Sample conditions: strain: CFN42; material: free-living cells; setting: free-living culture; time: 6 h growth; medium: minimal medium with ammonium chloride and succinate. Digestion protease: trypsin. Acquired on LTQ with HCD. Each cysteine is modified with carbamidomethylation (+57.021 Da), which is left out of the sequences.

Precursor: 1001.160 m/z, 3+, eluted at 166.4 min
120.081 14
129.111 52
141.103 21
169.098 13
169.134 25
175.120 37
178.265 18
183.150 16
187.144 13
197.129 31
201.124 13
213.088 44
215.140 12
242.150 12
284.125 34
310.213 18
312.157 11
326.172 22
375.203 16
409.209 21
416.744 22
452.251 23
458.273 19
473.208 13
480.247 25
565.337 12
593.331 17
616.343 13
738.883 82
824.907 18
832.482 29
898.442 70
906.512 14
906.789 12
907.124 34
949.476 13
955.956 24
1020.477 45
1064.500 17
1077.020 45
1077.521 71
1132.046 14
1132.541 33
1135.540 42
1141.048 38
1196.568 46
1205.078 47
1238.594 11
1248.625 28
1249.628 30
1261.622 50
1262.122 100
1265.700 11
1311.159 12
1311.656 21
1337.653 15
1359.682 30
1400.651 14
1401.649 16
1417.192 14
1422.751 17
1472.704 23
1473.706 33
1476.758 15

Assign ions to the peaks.
175.120 → y1
458.273 → y4
832.482 → y7
416.744 → y7++
1476.758 → y14
738.883 → y14++
824.907 → y16++
898.442 → y17++
955.956 → y18++
1020.477 → y19++
1077.020 → y20++
1141.048 → y21++
1205.078 → y22++
1261.622 → y23++
1311.159 → y24++
1359.682 → y25++
906.789 → y25+++
1417.192 → y26++
169.098 → b2
284.125 → b3
480.247 → b5
593.331 → b6
1132.046 → y21-H2O++
1132.541 → y21-NH3++
1196.568 → y22-NH3++
141.103 → a2
452.251 → a5
565.337 → a6
169.134 → int PV-CO
197.129 → int PV
201.124 → int TV
213.088 → int PD
242.150 → int LQ
310.213 → int PVL
312.157 → int DPV
409.209 → int PDPV
120.081 → immonium F
907.124 → y25+++ 13C
1077.521 → y20++ 13C
1262.122 → y23++ 13C
1311.656 → y24++ 13C

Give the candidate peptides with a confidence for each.
  APDPVLQQIEDFGDGTVSANDAFRPVSR (very strong)